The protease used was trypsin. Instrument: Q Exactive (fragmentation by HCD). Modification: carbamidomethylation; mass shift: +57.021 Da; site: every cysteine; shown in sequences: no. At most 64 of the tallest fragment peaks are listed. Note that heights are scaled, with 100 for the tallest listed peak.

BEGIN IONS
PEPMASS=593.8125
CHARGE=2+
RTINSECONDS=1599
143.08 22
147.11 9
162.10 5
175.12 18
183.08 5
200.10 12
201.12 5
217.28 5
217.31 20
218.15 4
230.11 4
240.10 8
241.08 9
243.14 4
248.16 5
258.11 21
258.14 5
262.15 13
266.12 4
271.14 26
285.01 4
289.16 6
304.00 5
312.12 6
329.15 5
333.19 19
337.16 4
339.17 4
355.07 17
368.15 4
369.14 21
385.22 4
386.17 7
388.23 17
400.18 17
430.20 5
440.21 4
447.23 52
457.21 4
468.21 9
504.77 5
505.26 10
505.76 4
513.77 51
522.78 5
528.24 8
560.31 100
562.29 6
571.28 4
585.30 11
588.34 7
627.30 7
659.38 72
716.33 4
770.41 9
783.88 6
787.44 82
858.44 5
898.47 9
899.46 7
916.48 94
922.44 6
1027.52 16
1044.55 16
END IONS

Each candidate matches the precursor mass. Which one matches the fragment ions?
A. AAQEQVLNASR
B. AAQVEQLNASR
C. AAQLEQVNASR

A; AAQEQVLNASR. Matches among the b and y ions: 15 for A, 11 for B and 9 for C.

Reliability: confident
Annotation: y5 (560.31) | y8 (916.48) | y7 (787.44) | y6 (659.38) | y4 (447.23) | y9-H2O++ (513.77) | b3 (271.14) | b2 (143.08) | internal QE (258.11) | y3 (333.19) | y1 (175.12) | b4 (400.18) | y9-NH3 (1027.52) | y9 (1044.55) | y2 (262.15) | internal AQ (200.10) | precursor-NH3++ (585.30) | y7-NH3 (770.41) | y8-H2O (898.47) | internal QE-H2O (240.10) | b5 (528.24) | b6 (627.30) | y8-NH3 (899.46) | internal QEQ (386.17) | internal AQE (329.15) | y9++ (522.78) | y4-NH3 (430.20) | internal QE-CO (230.11) | internal AQEQ (457.21) | internal QEQ-H2O (368.15) | y7-H2O++ (385.22) | a3 (243.14)